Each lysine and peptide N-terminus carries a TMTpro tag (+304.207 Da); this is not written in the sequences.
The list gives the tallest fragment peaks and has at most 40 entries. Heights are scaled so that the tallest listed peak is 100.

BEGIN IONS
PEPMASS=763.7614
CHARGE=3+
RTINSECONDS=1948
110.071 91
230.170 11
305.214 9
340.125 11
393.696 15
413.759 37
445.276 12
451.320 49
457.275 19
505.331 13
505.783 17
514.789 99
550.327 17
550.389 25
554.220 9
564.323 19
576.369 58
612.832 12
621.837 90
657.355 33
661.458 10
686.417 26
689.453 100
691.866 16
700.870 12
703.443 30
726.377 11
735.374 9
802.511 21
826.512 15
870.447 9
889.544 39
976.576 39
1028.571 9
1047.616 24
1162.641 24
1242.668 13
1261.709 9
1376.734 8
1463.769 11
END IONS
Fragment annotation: 110.071 (immonium H), 305.214 (cleaved tag), 340.125 (internal HSD), 413.759 (b5++), 445.276 (y5++), 451.320 (y1), 457.275 (b6++), 505.331 (b2), 505.783 (b7-H2O++), 514.789 (b7++), 550.389 (y2), 564.323 (b8++), 576.369 (b3), 612.832 (b9-H2O++), 621.837 (b9++), 657.355 (b10++), 661.458 (a4), 686.417 (y3-NH3), 689.453 (b4), 691.866 (b11-H2O++), 700.870 (b11++), 703.443 (y3), 802.511 (y4), 826.512 (b5), 870.447 (b14++), 889.544 (y5), 976.576 (y6), 1028.571 (b7), 1047.616 (y7), 1162.641 (y8), 1242.668 (b9), 1261.709 (y9), 1376.734 (y10), 1463.769 (y11)
Best candidate: TVAIHSDVDASSVH(ox)VK
How sure: 0.90
Modifications: oxidation on H14
Molecular formula: C87[13C]14H167N23[15N]4O32
Bond coverage: 14 of 15
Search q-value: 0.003
From protein: Propionyl-CoA carboxylase alpha chain, mitochondrial (Pcca, Q91ZA3)
Position in protein: 85-100
Organism: Mus musculus
Observed mass: 2288.262 Da
Order not shown by the fragments: T1-V2

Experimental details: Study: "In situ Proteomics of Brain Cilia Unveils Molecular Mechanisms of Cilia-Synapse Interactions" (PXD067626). The specimen is from Mus musculus. Experimental condition: extract: streptavidin-enriched biotinylated proteins; fraction: fraction 4. Protease used: trypsin. The peptide ions were fragmented by HCD.